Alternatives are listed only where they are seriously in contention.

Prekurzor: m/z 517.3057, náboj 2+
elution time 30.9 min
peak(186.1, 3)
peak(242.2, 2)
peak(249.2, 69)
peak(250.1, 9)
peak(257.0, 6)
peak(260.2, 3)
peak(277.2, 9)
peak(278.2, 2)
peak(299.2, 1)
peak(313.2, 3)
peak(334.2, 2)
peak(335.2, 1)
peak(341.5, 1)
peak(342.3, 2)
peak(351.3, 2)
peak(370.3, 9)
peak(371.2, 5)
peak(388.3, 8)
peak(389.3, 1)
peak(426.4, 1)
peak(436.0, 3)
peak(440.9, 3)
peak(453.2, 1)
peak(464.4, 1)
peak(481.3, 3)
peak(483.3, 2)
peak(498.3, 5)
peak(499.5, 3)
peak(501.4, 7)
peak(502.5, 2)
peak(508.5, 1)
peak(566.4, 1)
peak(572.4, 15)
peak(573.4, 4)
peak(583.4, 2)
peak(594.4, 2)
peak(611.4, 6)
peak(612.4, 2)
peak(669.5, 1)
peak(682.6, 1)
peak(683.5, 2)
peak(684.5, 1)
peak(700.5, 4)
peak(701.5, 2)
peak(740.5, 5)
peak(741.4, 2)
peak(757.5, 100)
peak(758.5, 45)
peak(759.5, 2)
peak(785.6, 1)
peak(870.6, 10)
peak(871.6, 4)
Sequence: YIGQAIQIK (confidence 99%)
Monoisotopic mass: 1032.5968 Da
Precursor error: +0.1 ppm
Neutral mass: 1032.597 Da
Fragment annotation:
peak(186.1, 3) [?]
peak(242.2, 2) [?]
peak(249.2, 69) [a2]
peak(250.1, 9) [?]
peak(257.0, 6) [?]
peak(260.2, 3) [y2]
peak(277.2, 9) [b2]
peak(278.2, 2) [?]
peak(299.2, 1) [?]
peak(313.2, 3) [?]
peak(334.2, 2) [?]
peak(335.2, 1) [?]
peak(341.5, 1) [?]
peak(342.3, 2) [?]
peak(351.3, 2) [?]
peak(370.3, 9) [y3-H2O]
peak(371.2, 5) [?]
peak(388.3, 8) [y3]
peak(389.3, 1) [y3+i]
peak(426.4, 1) [?]
peak(436.0, 3) [y8²⁺]
peak(440.9, 3) [?]
peak(453.2, 1) [?]
peak(464.4, 1) [?]
peak(481.3, 3) [?]
peak(483.3, 2) [?]
peak(498.3, 5) [?]
peak(499.5, 3) [?]
peak(501.4, 7) [y4]
peak(502.5, 2) [y4+i]
peak(508.5, 1) [?]
peak(566.4, 1) [?]
peak(572.4, 15) [y5]
peak(573.4, 4) [y5+i]
peak(583.4, 2) [?]
peak(594.4, 2) [?]
peak(611.4, 6) [?]
peak(612.4, 2) [?]
peak(669.5, 1) [?]
peak(682.6, 1) [?]
peak(683.5, 2) [y6-NH3]
peak(684.5, 1) [y6-NH3+i]
peak(700.5, 4) [y6]
peak(701.5, 2) [y6+i]
peak(740.5, 5) [y7-NH3]
peak(741.4, 2) [y7-NH3+i]
peak(757.5, 100) [y7]
peak(758.5, 45) [y7+i]
peak(759.5, 2) [?]
peak(785.6, 1) [?]
peak(870.6, 10) [y8]
peak(871.6, 4) [y8+i]

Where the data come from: The sample was digested using trypsin. Data were collected with HCD fragmentation on Orbitrap Fusion Lumos. Fragment masses are of low resolution, good to about 0.5 m/z.